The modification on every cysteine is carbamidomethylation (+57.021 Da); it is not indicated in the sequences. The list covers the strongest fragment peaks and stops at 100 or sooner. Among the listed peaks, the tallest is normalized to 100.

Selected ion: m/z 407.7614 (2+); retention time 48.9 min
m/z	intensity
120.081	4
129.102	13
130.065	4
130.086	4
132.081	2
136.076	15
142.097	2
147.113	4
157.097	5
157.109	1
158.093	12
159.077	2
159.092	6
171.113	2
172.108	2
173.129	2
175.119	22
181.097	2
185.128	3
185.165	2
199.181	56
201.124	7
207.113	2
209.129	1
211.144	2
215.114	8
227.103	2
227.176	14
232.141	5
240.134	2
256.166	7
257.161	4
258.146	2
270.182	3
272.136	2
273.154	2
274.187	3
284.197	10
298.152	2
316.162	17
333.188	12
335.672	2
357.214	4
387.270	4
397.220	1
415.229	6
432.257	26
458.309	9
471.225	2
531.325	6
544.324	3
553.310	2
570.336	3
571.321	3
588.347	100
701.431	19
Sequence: LLGVVTGR (99%)
PTMs: none
Chemical formula: C36H67N11O10
Calculated monoisotopic mass: 813.5072 Da
Error: +1.2 ppm
Intensity explained: 81%
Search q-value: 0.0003
From protein: Inosine-5'-monophosphate dehydrogenase (guaB, Q73JB0)
Position in protein: 143-150
Measured neutral mass: 813.508 Da
Annotation:
- 129.102: int. GV-CO
- 157.097: int. GV
- 157.109: y1-H2O+
- 158.093: y1-NH3+
- 159.077: int. TG
- 171.113: int. LG
- 173.129: int. VT-CO
- 175.119: y1+
- 199.181: a2+
- 201.124: int. VT
- 215.114: y2-NH3+
- 227.176: b2+
- 232.141: y2+
- 240.134: int. VTG-H2O
- 256.166: int. GVV
- 257.161: y5-H2O++
- 258.146: int. VTG
- 270.182: int. LGV
- 284.197: b3+
- 316.162: y3-NH3+
- 333.188: y3+
- 357.214: int. GVVT
- 415.229: y4-NH3+
- 432.257: y4+
- 531.325: y5+
- 570.336: y6-H2O+
- 571.321: y6-NH3+
- 588.347: y6+
- 701.431: y7+

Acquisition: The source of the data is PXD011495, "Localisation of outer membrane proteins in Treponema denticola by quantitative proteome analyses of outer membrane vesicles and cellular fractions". The sample material stems from Treponema denticola ATCC 35405. Sample details: strain: ATCC 35405. The protease here was trypsin. Instrument: Q Exactive, HCD.